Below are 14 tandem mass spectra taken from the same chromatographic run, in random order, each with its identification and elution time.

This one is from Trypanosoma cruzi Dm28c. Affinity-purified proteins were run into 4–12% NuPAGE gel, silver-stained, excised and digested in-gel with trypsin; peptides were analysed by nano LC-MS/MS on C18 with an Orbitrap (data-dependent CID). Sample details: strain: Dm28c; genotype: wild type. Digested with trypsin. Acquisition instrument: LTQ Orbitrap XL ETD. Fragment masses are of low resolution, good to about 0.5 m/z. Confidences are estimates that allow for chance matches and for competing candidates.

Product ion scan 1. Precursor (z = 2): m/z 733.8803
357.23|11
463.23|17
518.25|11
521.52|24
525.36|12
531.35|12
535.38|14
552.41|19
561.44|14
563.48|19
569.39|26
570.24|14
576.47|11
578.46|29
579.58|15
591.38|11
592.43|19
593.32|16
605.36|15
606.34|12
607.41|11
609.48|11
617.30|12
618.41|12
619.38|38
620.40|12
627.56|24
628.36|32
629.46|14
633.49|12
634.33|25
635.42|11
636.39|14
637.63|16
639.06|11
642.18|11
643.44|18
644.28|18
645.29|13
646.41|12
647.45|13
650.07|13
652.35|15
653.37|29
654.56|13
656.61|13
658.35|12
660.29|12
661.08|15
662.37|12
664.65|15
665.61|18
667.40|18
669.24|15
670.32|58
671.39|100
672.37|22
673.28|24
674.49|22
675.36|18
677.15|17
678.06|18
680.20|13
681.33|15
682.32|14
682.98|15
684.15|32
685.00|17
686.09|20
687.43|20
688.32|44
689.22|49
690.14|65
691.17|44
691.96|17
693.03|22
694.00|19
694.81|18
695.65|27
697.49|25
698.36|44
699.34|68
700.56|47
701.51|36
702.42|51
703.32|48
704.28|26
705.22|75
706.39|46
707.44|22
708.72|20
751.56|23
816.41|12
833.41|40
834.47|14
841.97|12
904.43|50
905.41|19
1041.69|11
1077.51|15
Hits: {"VLVNHAQLEC[Carbamidomethyl]QR": "99%"}
What each peak is:
705.22	y5
904.43	y7
833.41	y6
634.33	b6
592.43	y4
563.48	b5
905.41	y7 13C
463.23	y3
535.38	a5
834.47	y6 13C
617.30	b6-NH3
635.42	b6 13C
RT (min): 31.4

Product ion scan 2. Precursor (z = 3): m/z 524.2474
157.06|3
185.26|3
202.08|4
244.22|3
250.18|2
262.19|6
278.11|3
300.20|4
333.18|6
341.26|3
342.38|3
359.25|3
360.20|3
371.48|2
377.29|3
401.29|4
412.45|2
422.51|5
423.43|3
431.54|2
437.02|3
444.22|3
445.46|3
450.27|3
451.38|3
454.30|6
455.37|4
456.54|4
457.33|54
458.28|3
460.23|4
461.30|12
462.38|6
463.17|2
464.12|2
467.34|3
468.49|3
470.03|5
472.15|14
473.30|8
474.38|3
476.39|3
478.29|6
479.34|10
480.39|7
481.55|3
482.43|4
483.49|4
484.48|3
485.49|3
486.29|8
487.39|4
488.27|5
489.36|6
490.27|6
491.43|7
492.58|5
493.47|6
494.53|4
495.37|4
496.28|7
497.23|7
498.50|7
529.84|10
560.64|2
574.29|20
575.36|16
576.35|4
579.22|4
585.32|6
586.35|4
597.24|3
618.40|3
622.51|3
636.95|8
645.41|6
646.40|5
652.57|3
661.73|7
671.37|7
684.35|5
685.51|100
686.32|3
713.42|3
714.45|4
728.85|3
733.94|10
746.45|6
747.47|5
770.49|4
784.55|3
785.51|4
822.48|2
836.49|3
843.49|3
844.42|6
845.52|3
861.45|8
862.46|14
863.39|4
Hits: {"NSPDVTC[Carbamidomethyl]LSGHVER": "99%"}
What each peak is:
685.51	y12(2+)
457.33	y12(3+)
529.84	y9(2+)
479.34	y8(2+)
486.29	y13(3+)
684.35	y6
RT (min): 35.5

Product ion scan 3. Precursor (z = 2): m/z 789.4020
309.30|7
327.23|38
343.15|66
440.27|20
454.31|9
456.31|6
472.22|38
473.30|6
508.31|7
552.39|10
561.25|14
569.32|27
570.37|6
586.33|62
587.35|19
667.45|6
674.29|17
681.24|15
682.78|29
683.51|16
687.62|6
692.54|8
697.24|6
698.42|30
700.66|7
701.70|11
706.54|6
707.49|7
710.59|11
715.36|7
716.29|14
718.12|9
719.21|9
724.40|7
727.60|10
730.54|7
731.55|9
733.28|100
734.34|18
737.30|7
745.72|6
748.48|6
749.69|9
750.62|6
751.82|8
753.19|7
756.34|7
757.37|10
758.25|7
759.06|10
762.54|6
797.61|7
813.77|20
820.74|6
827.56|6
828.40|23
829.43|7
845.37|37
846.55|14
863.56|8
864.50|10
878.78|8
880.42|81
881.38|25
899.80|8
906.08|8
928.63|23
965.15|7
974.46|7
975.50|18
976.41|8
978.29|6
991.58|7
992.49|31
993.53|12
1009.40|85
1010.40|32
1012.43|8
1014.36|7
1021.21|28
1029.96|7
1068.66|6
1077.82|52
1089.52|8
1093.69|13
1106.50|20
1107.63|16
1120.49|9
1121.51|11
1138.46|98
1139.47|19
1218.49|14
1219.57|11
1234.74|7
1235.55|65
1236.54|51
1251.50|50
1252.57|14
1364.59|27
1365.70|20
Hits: {"NVLLEEFFNEPAR": "99%"}
What each peak is:
733.28	y6
1138.46	y9
1009.40	y8
880.42	y7
343.15	y3
1235.55	b10
586.33	y5
1236.54	b10 13C
1251.50	y10
327.23	b3
472.22	y4
845.37	b7
1010.40	y8 13C
992.49	b8
698.42	b6
682.78	y11(2+)
569.32	b5
1364.59	y11
881.38	y7 13C
828.40	b7-NH3
1365.70	y11 13C
1106.50	b9
440.27	b4
1139.47	y9 13C
587.35	y5 13C
975.50	b8-NH3
734.34	y6 13C
1107.63	b9 13C
681.24	b6-NH3
1252.57	y10 13C
716.29	y6-NH3
846.55	b7 13C
1218.49	b10-NH3
993.53	b8 13C
1219.57	b10-NH3 13C
1120.49	y9-H2O
1089.52	b9-NH3
976.41	b8-NH3 13C
715.36	y6-H2O
829.43	b7-NH3 13C
974.46	b8-H2O
570.37	b5 13C
473.30	y4 13C
RT (min): 66.1

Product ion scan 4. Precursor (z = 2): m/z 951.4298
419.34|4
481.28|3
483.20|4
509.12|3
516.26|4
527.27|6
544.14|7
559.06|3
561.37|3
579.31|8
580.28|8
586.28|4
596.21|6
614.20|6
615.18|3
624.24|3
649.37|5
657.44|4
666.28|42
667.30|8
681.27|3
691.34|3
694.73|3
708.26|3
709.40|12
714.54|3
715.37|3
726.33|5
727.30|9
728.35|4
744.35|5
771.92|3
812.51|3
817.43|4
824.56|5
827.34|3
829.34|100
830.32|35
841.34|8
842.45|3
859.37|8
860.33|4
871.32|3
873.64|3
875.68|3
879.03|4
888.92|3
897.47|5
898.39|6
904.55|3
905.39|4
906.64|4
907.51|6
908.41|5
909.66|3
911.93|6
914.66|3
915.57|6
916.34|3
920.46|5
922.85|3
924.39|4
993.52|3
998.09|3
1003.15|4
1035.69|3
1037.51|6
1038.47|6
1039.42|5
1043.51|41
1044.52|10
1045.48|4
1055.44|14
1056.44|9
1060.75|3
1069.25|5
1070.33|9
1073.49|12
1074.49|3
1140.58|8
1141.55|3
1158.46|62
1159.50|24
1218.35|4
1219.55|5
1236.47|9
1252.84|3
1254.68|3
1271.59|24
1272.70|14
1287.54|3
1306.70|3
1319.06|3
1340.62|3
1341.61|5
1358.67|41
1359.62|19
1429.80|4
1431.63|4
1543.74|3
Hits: {"GWDNASLDTIYSC[Carbamidomethyl]MLR": "99%"}
What each peak is:
829.34	y6
1158.46	y9
666.28	y5
1358.67	y11
1043.51	y8
830.32	y6 13C
1159.50	y9 13C
1271.59	y10
1359.62	y11 13C
1055.44	b10-H2O
1272.70	y10 13C
1073.49	b10
1044.52	y8 13C
727.30	b7-NH3
1236.47	b11
667.30	y5 13C
1140.58	y9-H2O
579.31	y4
859.37	b8
841.34	b8-H2O
544.14	b5
614.20	b6-NH3
1341.61	y11-NH3
744.35	b7
1219.55	b11-NH3
726.33	b7-H2O
516.26	a5
419.34	y3
924.39	y7-H2O
728.35	b7-NH3 13C
860.33	b8 13C
1340.62	y11-H2O
615.18	b6-NH3 13C
1543.74	y13
1074.49	b10 13C
842.45	b8-H2O 13C
RT (min): 67.8

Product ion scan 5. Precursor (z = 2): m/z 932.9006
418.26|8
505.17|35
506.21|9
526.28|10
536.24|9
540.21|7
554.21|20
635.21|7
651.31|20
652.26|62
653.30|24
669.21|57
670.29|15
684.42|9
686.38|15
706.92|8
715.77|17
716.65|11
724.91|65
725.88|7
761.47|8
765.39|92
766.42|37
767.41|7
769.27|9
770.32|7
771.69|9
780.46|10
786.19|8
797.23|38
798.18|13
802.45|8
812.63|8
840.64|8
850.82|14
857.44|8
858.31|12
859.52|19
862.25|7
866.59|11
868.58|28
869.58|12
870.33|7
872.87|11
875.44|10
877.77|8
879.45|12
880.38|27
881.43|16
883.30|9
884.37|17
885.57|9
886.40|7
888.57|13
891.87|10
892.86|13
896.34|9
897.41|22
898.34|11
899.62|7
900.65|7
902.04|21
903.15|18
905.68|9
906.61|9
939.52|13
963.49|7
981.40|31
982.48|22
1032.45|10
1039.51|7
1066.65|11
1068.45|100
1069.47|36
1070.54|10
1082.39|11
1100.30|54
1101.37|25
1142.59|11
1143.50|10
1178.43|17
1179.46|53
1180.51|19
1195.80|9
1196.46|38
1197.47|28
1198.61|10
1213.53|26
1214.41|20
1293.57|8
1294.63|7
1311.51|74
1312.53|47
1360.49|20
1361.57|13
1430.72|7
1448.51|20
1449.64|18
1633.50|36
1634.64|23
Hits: {"[Acetyl]-SGTEHDQSTDIFSADGR": "99%"}
What each peak is:
1068.45	y10
765.39	y7
1311.51	y12
724.91	y13(2+)
652.26	y6
669.21	b6
1100.30	b10
1179.46	y11-NH3
1312.53	y12 13C
797.23	b7
1196.46	y11
766.42	y7 13C
1069.47	y10 13C
1633.50	b15
505.17	y5
981.40	y9
1197.47	y11 13C
868.58	y16(2+)
880.38	y8
1213.53	b11
1101.37	b10 13C
653.30	y6 13C
1634.64	b15 13C
982.48	y9 13C
1214.41	b11 13C
1360.49	b12
554.21	b5
1448.51	y13
1180.51	y11-NH3 13C
1449.64	y13 13C
884.37	b8
881.43	y8 13C
670.29	b6 13C
798.18	b7 13C
1361.57	b12 13C
1082.39	b10-H2O
769.27	a7
506.21	y5 13C
536.24	b5-H2O
418.26	y4
862.25	y8-H2O
1430.72	y13-H2O
963.49	y9-H2O
635.21	y6-NH3
RT (min): 45.6

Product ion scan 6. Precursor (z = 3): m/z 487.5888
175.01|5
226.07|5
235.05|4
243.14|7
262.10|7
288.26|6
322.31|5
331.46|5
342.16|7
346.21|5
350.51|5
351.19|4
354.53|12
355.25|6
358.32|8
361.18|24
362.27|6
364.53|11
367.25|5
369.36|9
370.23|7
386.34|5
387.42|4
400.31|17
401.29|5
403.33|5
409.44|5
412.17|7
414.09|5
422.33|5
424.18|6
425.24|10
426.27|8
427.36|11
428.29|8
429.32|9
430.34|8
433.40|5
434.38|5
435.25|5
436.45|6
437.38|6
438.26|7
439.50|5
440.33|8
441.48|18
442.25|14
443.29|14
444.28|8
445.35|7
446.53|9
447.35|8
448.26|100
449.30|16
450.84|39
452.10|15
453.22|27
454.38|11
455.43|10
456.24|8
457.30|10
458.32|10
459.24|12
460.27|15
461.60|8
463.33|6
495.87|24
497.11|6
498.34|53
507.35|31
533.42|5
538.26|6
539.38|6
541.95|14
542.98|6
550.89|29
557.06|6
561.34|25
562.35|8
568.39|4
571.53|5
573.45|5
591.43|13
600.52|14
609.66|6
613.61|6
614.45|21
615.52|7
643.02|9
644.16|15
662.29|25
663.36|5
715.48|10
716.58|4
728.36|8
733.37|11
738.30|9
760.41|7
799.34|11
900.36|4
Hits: {"NKVEPC[Carbamidomethyl]ATLSVSR": "99%"}
What each peak is:
448.26	y4
498.34	b9-H2O(2+)
450.84	b8(2+)
507.35	b9(2+)
550.89	b10(2+)
453.22	b4-H2O
662.29	y6
561.34	y5
495.87	y9(2+)
361.18	y3
400.31	b7(2+)
449.30	y4 13C
600.52	b11(2+)
591.43	b11-H2O(2+)
733.37	y7
799.34	b7
454.38	b4-H2O 13C
562.35	y5 13C
728.36	b6
342.16	b3
243.14	b2
262.10	y2
362.27	y3 13C
367.25	y7(2+)
175.01	y1
226.07	b2-NH3
663.36	y6 13C
900.36	b8
RT (min): 33.6

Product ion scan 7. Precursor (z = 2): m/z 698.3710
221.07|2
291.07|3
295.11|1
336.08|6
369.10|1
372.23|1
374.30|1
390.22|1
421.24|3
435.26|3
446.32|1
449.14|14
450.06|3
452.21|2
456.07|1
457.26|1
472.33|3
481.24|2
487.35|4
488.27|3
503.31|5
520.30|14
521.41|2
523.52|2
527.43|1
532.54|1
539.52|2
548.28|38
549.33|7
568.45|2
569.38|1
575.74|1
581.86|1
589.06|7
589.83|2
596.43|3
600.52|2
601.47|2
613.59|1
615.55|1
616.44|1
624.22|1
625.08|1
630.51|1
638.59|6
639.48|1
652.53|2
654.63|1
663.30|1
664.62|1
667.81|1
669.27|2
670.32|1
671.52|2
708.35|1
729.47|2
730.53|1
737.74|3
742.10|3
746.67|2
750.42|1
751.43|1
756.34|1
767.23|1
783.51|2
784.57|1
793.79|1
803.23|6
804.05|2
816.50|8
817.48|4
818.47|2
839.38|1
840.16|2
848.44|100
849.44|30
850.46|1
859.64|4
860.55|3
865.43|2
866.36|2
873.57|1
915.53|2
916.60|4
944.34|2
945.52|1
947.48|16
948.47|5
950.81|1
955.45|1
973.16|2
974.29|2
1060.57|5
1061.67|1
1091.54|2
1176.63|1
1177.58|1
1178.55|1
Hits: {"GFMLVPEVAFSAK": "99%"}
What each peak is:
848.44	y8
548.28	b5
849.44	y8 13C
947.48	y9
449.14	b4
520.30	a5
549.33	b5 13C
336.08	b3
948.47	y9 13C
1060.57	y10
421.24	a4
450.06	b4 13C
435.26	y4-NH3
596.43	y11(2+)
452.21	y4
944.34	b9
945.52	b9 13C
1061.67	y10 13C
RT (min): 65.3

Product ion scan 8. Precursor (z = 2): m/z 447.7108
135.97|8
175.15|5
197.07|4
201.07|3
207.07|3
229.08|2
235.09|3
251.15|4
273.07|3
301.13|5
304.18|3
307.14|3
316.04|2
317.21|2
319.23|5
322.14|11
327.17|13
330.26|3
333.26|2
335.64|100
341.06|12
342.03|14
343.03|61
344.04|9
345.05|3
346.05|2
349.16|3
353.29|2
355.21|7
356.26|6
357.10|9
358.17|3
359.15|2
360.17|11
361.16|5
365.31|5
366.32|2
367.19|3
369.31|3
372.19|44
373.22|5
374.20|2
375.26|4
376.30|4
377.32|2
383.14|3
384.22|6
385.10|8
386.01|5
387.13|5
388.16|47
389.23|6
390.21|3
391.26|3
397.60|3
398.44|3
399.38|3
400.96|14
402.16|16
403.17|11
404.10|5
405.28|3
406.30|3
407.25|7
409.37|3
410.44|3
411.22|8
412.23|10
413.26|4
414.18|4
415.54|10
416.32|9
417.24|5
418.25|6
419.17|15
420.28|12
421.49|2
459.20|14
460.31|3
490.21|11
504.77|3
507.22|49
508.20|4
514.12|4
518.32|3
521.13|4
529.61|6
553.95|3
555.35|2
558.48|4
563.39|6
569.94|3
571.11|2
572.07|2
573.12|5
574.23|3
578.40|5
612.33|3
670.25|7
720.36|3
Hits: {"[Gln->pyro-Glu]-QIYANM[Oxidation]R": "90%"}
What each peak is:
335.64	y5(2+)
507.22	y4
388.16	b3
419.17	y3-NH3
459.20	b4
360.17	a3
490.21	y4-NH3
322.14	y2
135.97	Imm-Y
670.25	y5
389.23	b3 13C
175.15	y1
508.20	y4 13C
197.07	a2
207.07	b2-H2O
460.31	b4 13C
720.36	b6
RT (min): 39.5

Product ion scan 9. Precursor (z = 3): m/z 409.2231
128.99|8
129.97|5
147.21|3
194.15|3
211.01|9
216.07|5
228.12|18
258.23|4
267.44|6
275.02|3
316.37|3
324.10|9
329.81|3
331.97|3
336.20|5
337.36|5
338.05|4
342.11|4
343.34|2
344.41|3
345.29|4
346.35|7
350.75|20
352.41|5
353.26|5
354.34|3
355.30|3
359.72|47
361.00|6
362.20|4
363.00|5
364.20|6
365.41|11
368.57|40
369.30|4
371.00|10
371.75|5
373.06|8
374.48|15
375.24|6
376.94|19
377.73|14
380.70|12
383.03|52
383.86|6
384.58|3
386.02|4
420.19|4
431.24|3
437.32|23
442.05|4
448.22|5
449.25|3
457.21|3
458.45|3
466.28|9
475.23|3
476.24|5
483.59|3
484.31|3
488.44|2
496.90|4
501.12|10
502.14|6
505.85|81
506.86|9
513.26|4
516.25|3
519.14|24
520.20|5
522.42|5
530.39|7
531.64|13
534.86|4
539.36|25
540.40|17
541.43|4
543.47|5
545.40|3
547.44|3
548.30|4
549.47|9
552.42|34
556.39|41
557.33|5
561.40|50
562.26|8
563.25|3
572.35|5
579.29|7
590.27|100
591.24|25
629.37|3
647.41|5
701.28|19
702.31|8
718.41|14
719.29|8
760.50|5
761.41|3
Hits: {"NTHLLKENEK": "99%"}
What each peak is:
505.85	y8(2+)
556.39	y9(2+)
519.14	y4
437.32	y7(2+)
380.70	y6(2+)
324.10	y5(2+)
466.28	b4
579.29	b5
216.07	b2
647.41	y5
520.20	y4 13C
760.50	y6
147.21	y1
761.41	y6 13C
RT (min): 21.7

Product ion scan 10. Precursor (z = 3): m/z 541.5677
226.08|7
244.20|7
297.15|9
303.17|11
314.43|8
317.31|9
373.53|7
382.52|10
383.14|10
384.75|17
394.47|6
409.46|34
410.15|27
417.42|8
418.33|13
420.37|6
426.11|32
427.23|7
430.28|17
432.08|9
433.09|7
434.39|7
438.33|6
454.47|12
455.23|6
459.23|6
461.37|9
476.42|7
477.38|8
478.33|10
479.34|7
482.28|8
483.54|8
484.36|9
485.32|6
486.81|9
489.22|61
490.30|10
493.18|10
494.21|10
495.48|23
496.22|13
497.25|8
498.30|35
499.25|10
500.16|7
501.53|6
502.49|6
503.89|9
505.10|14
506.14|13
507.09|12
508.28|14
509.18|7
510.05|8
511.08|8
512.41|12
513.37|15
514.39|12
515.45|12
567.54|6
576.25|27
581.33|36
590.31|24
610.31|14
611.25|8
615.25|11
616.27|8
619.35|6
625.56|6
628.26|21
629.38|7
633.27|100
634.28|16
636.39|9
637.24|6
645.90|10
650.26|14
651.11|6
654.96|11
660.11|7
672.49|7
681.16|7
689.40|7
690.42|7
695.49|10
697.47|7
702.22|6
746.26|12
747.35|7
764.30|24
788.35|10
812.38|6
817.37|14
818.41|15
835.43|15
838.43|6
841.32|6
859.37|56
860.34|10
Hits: {"ENAELAC[Carbamidomethyl]AMGSGEQR": "99%"}
What each peak is:
633.27	y6
489.22	y4
859.37	b8
581.33	y11-H2O(2+)
498.30	y9(2+)
426.11	b4-H2O
576.25	y5
764.30	y7
590.31	y11(2+)
628.26	b6
430.28	b8(2+)
634.28	y6 13C
835.43	y8
610.31	b6-H2O
418.33	y8(2+)
615.25	y6-H2O
303.17	y2
654.96	y12(2+)
788.35	b7
860.34	b8 13C
490.30	y4 13C
297.15	b3-H2O
317.31	y6(2+)
629.38	b6 13C
244.20	b2
226.08	b2-H2O
427.23	b4-H2O 13C
841.32	b8-H2O
RT (min): 38.9

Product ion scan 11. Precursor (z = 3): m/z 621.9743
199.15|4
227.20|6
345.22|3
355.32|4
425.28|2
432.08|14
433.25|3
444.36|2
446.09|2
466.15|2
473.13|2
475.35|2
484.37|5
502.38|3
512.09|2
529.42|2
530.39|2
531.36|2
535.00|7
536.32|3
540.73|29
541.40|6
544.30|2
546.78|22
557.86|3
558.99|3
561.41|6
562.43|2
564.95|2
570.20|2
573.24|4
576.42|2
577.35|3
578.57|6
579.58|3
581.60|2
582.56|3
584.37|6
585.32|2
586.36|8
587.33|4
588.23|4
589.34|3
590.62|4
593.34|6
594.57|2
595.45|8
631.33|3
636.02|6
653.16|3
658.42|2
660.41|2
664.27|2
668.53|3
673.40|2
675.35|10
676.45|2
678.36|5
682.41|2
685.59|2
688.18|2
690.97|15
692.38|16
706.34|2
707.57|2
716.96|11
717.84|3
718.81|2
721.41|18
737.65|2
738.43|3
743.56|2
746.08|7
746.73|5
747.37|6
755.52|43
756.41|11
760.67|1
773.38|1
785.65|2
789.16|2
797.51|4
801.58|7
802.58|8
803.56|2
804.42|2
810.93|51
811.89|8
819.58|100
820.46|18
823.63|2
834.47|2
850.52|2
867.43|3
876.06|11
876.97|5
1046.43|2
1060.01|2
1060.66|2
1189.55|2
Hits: {"ILQEFKDGEENESGIR": "99%"}
What each peak is:
819.58	y14(2+)
755.52	y13(2+)
540.73	y14-H2O(3+)
546.78	y14(3+)
690.97	y12(2+)
432.08	y4
876.06	y15(2+)
716.96	b12(2+)
675.35	y6
595.45	b10(2+)
561.41	y5
227.20	b2
484.37	b4
355.32	b3
199.15	a2
433.25	y4 13C
631.33	b5
345.22	y3
804.42	y7
562.43	y5 13C
676.45	y6 13C
1060.66	b9
1189.55	b10
RT (min): 39.7

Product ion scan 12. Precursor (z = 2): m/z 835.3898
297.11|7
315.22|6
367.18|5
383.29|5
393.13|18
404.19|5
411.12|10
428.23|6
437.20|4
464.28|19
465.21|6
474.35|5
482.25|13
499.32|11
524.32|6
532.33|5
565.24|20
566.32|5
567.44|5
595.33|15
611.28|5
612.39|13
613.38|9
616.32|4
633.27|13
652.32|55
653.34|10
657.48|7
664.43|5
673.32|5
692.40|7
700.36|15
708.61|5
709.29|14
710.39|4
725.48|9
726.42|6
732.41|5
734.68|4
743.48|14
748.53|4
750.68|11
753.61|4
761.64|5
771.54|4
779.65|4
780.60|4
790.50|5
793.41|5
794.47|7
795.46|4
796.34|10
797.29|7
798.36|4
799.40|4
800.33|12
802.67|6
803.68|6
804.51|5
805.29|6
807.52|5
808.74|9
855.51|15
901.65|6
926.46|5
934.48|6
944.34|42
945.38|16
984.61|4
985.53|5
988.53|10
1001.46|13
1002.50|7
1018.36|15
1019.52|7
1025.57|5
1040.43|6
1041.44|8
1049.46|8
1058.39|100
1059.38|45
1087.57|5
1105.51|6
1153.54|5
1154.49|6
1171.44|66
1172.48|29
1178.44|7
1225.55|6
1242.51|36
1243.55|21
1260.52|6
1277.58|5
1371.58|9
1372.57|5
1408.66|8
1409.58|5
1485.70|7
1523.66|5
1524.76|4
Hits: {"ALNEALNEYSTAMDK": "99%"}
What each peak is:
1058.39	y9
1171.44	y10
652.32	y6
1059.38	y9 13C
944.34	y8
1242.51	y11
1172.48	y10 13C
1243.55	y11 13C
565.24	y5
464.28	y4
393.13	y3
945.38	y8 13C
595.33	b6-NH3
1018.36	b9
855.51	b8
709.29	b7-NH3
743.48	y13(2+)
1001.46	b9-NH3
482.25	b5-NH3
612.39	b6
800.33	y14(2+)
499.32	b5
411.12	b4-NH3
653.34	y6 13C
1371.58	y12
1408.66	b13
1041.44	y9-NH3
1002.50	b9-NH3 13C
1019.52	b9 13C
1485.70	y13
1260.52	b12-NH3
465.21	y4 13C
428.23	b4
1154.49	y10-NH3
1105.51	b10
1040.43	y9-H2O
1225.55	y11-NH3
1153.54	y10-H2O
1409.58	b13 13C
1372.57	y12 13C
926.46	y8-H2O
1523.66	b14
566.32	y5 13C
1087.57	b10-H2O
1277.58	b12
710.39	b7-NH3 13C
1524.76	b14 13C
RT (min): 49.2

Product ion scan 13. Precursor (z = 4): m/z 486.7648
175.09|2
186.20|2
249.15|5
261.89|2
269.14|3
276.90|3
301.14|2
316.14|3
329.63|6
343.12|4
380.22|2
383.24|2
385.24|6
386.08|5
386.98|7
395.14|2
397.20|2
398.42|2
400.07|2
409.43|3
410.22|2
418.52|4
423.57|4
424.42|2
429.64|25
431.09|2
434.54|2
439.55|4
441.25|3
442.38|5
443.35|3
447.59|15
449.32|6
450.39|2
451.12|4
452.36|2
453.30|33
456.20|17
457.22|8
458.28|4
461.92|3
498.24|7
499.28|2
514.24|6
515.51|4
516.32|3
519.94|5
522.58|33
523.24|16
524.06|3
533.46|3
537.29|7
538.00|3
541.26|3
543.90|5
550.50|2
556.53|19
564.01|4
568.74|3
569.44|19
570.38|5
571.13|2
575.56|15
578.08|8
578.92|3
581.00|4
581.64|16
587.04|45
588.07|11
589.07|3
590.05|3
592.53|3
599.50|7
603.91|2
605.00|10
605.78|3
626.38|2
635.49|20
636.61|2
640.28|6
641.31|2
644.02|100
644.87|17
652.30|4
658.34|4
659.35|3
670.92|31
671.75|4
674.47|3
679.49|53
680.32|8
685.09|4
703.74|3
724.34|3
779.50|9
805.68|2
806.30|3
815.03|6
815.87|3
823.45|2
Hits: {"MALASLANQFTVGKDHLK": "99%"}
What each peak is:
644.02	y11(2+)
679.49	y12(2+)
587.04	y10(2+)
522.58	y9(2+)
453.30	y12(3+)
429.64	y11(3+)
569.44	b6-H2O
456.20	b5-H2O
581.64	y16(3+)
779.50	y14(2+) or y7-NH3
570.38	b6-H2O 13C
658.34	b7
316.14	b3
397.20	y3
RT (min): 51.5

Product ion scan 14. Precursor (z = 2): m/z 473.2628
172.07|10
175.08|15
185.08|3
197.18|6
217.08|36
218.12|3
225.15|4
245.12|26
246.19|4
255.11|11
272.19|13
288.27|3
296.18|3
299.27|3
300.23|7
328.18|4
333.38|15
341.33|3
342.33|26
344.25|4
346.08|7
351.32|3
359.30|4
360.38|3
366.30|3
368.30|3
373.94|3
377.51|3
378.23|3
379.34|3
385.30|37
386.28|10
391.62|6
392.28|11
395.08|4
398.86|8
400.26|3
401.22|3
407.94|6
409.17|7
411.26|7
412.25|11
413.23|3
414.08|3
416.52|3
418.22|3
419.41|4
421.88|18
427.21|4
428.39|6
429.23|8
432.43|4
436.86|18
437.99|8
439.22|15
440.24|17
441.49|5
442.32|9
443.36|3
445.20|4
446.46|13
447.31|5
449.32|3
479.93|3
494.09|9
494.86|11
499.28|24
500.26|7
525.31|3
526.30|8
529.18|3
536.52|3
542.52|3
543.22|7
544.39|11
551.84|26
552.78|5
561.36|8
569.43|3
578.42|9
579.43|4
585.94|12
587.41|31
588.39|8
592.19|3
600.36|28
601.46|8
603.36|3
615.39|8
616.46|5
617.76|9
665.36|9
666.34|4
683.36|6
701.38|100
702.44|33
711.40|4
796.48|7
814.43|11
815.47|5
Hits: {"MLTTNPLR": "99%"}
What each peak is:
701.38	y6
385.30	y3
217.08	a2
702.44	y6 13C
600.36	y5
245.12	b2
499.28	y4
175.08	y1
814.43	y7
386.28	y3 13C
429.23	b4-H2O
601.46	y5 13C
796.48	y7-H2O
543.22	b5-H2O
346.08	b3
500.26	y4 13C
683.36	y6-H2O
815.47	y7 13C
328.18	b3-H2O
288.27	y2
RT (min): 40.0